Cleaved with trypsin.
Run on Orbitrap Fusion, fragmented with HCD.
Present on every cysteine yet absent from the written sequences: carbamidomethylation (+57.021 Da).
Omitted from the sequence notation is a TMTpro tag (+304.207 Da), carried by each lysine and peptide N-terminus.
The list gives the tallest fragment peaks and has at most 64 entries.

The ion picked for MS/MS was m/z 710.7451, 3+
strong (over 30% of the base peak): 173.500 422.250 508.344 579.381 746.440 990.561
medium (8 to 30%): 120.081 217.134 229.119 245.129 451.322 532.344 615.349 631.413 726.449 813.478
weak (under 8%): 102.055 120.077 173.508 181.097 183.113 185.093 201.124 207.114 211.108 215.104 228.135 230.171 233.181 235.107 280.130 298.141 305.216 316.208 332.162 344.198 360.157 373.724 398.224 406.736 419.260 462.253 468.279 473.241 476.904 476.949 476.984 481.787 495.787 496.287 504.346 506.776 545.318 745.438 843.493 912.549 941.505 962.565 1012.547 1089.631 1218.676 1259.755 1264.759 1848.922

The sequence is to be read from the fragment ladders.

For the precursor at m/z 710.7451 in charge state 3+, the neutral mass is 2129.213 Da.

Here is the y series, read from the C-terminus and starting from water plus a proton (19.018):
y1 451.322: +432.304 = K(+304.21)
y2 508.344: +57.022 = G
y3 579.381: +71.037 = A
y4 726.449: +147.068 = F
y5 813.478: +87.029 = S
y6 912.549: +99.071 = V
Remaining mass between the last y ion and MH+: 1217.67 = an unread stretch

b ions in order from the N-terminus, measured from a proton (1.007):
b1 419.260: +418.253 = N with the terminal +304.21
b2 532.344: +113.084 = L/I
b3 631.413: +99.069 = V
b4 746.440: +115.027 = D
b5 843.493: +97.053 = P
b6 990.561: +147.068 = F
b7 1089.631: +99.070 = V
b8 1218.676: +129.045 = E

matched_peptide = NLVDPFVEVSFAGK; calculated_mass = 2129.202 Da. Note that the steps do not separate L from I.

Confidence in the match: secure, 99%
Fragment matches:
- y1+, 451.32
- y2+, 508.34
- y3+, 579.38
- y4+, 726.45
- y5+, 813.48
- y6+, 912.55
- b1+, 419.26
- b2+, 532.34
- b3+, 631.41
- b4+, 746.44
- b5+, 843.49
- b6+, 990.56
- b7+, 1089.63
- b8+, 1218.68
- a2+, 504.35
- a6+, 962.57
- internal VE-CO, 201.12
- internal SF-CO, 207.11
- internal VE-H2O, 211.11
- internal VD, 215.10
- internal PF-CO, 217.13
- internal VE, 229.12
- internal SF, 235.11
- internal PF, 245.13
- internal PFV, 344.20
- internal DPF, 360.16
- internal PFVE, 473.24
- immonium E, 102.06
- immonium F, 120.08
- cleaved tag, 305.22